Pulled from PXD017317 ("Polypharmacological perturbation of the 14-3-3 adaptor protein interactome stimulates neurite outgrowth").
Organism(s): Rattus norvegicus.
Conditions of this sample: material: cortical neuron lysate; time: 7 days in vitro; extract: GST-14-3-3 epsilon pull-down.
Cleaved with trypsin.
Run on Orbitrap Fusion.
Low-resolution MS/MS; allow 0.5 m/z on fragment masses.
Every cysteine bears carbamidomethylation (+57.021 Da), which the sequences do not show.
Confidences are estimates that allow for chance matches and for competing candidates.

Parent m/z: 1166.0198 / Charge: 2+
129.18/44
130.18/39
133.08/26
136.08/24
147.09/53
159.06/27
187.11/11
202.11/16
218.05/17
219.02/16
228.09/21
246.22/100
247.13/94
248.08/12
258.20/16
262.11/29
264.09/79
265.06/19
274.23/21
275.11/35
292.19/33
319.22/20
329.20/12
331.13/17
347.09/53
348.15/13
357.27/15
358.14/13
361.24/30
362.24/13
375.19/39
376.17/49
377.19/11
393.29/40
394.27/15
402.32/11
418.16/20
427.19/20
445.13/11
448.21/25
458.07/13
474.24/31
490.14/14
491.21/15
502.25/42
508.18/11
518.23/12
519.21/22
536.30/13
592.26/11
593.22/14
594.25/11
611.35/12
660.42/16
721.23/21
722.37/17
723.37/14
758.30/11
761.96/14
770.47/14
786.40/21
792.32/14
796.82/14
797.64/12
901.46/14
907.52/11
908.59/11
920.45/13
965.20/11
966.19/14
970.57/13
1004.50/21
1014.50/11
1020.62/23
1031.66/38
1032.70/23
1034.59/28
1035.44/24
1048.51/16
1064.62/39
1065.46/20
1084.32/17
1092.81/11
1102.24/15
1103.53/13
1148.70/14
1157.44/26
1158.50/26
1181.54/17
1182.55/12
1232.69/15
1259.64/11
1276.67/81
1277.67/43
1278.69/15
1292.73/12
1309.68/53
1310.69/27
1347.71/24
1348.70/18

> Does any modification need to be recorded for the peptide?
No, none to report.

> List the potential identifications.
QYTCGEAPDYDRSQWLDVK
Assignment confidence: very high

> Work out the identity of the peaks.
129.18 is y(1)-H2O, 136.08 is imm Y, 147.09 is y(1), 159.06 is imm W, 246.22 is y(2), 264.09 is a(2), 274.23 is b(2)-H2O, 275.11 is b(2)-NH3, 292.19 is b(2), 361.24 is y(3), 375.19 is b(3)-H2O, 376.17 is b(3)-NH3, 377.19 is b(3)-NH3 isotope, 393.29 is b(3), 394.27 is b(3) isotope, 474.24 is y(4), 536.30 is b(4)-NH3, 592.26 is b(5)-H2O, 593.22 is b(5)-NH3, 660.42 is y(5), 721.23 is b(6)-H2O, 770.47 is y(6)-H2O, 792.32 is b(7)-H2O, 907.52 is b(8), 1004.50 is b(9)-H2O, 1020.62 is y(17)++, 1031.66 is y(8), 1032.70 is y(8) isotope, 1102.24 is y(18)++, 1309.68 is y(10), 1310.69 is y(10) isotope

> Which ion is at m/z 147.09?
The ion y(1) gives the peak at m/z 147.09; it corresponds to the last residue (K), charge 1+.

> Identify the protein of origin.
Glutathione S-transferase Mu 5 (Gstm5, Q9Z1B2), residues 36 to 54.

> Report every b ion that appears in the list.
b2, b3 and b8.

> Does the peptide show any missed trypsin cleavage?
1; cleavage was missed after R12.